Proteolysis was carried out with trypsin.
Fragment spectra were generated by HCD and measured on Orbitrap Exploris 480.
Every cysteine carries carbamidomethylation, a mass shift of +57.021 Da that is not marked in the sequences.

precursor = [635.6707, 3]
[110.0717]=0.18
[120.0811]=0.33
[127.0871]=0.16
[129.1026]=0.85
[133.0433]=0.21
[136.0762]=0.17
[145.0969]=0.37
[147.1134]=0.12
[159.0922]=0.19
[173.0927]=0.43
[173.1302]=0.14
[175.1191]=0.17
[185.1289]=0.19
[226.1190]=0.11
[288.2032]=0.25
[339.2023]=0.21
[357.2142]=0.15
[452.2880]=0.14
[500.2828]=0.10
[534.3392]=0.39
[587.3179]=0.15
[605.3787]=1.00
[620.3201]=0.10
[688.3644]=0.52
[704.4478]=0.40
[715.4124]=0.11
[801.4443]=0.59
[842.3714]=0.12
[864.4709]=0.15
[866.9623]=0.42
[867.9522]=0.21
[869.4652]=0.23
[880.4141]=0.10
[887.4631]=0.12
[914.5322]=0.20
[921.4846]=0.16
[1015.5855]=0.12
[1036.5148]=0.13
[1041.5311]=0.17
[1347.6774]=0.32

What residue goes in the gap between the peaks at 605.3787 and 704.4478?
The gap equals 99.0691 and corresponds to valine (V), which has a residue mass of 99.0684.

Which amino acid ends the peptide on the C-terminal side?
Arginine, R.

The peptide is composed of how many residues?
Residues: 18.

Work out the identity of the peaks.
y1 +R	175.1191
y2 +L	288.2032
y4 +FV	534.3392
y5 +A	605.3787
y6 +V	704.4478
y7 +C	864.4709
y8 +G	921.4846
y9 +N(+0.98)	1036.5148
y12 +PVD	1347.6774
y16 2+	866.9623
b2 +AT	173.0927
b9	869.4652
b11 +N(+0.98)G	1041.5311
a2	145.0969
Imm-F	120.0811
Imm-C(cam)	133.0433

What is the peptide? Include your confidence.
ATSGLKPVDN(+0.98)GCVAFVLR (confidence 98%)

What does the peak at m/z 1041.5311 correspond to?
The peak at m/z 1041.5311 is assigned to b11, which represents the first 11 residues (ATSGLKPVDNG), charge 1+.

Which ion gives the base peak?
m/z 605.3787 is y5: the last 5 residues (AFVLR), charge 1+.